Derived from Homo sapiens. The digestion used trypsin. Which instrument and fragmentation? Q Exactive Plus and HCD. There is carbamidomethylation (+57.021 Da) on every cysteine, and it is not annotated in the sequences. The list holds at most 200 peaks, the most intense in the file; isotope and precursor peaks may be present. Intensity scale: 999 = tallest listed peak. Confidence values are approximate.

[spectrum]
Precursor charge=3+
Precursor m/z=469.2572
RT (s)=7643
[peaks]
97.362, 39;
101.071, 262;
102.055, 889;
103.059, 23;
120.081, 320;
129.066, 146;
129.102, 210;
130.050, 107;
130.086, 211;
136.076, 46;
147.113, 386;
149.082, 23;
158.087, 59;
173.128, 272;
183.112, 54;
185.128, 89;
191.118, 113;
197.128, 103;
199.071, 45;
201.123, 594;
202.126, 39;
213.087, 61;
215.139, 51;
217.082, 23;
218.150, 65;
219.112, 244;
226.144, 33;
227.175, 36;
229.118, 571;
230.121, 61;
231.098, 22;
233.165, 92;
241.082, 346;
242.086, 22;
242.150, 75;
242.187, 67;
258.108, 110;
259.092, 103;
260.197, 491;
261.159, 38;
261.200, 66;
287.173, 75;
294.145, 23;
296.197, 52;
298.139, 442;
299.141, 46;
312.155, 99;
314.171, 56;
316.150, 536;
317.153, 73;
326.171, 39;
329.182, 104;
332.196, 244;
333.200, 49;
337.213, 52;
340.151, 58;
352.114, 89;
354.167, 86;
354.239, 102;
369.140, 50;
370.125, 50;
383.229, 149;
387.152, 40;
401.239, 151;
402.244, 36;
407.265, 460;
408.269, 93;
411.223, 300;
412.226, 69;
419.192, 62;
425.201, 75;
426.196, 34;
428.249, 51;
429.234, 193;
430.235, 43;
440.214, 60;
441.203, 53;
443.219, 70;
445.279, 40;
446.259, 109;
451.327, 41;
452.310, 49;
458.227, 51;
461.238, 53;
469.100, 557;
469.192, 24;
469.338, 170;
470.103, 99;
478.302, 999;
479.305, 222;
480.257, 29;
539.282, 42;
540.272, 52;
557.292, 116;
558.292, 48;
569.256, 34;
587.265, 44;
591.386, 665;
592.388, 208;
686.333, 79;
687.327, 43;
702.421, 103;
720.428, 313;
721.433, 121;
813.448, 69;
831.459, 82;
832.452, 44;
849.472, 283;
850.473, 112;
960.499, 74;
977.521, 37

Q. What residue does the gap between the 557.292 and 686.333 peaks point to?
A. They sit 129.041 apart, and that matches glutamate (E) (residue mass 129.043).

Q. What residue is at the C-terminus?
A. K = lysine.

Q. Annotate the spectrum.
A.
ion	m/z
y1	147.113
y2	260.197
y3	407.265
y4	478.302
y5	591.386
y5(2+)	296.197
y6	720.428
y7	849.472
y8	977.521
b2	229.118
b3	316.150
b4	429.234
b5	557.292
b6	686.333
y1-18	129.102
y1-17	130.086
y2-18	242.187
y6-18	702.421
y7-18	831.459
y7-17	832.452
y8-17	960.499
b3-18	298.139
b4-18	411.223
b5-18	539.282
a2	201.123
a4	401.239
int(IA)	185.128
int(AF-28)	191.118
int(ES-18)	199.071
int(ES)	217.082
int(AF)	219.112
int(EE-28)	231.098
int(FL-28)	233.165
int(EE-18)	241.082
int(LQ)	242.150
int(QE)	258.108
int(EE)	259.092
int(FL)	261.159
int(EIA)	314.171
int(SLQ)	329.182
int(IAF)	332.196
int(QEE-18)	369.140
int(QEE)	387.152
int(IAFL)	445.279
int(ESLQ)	458.227
int(EIAF)	461.238
imm. Q	101.071
imm. E	102.055
imm. F	120.081
imm. E M+1	103.059
a2 M+1	202.126
b2 M+1	230.121
int(EE-18) M+1	242.086
y2 M+1	261.200
b3-18 M+1	299.141
b3 M+1	317.153
int(IAF) M+1	333.200
a4 M+1	402.244
y3 M+1	408.269
b4-18 M+1	412.226
b4 M+1	430.235
y4 M+1	479.305
b5 M+1	558.292
y5 M+1	592.388
y6 M+1	721.433
y7 M+1	850.473

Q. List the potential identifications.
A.
- VESLQEEIAFLK (0.99)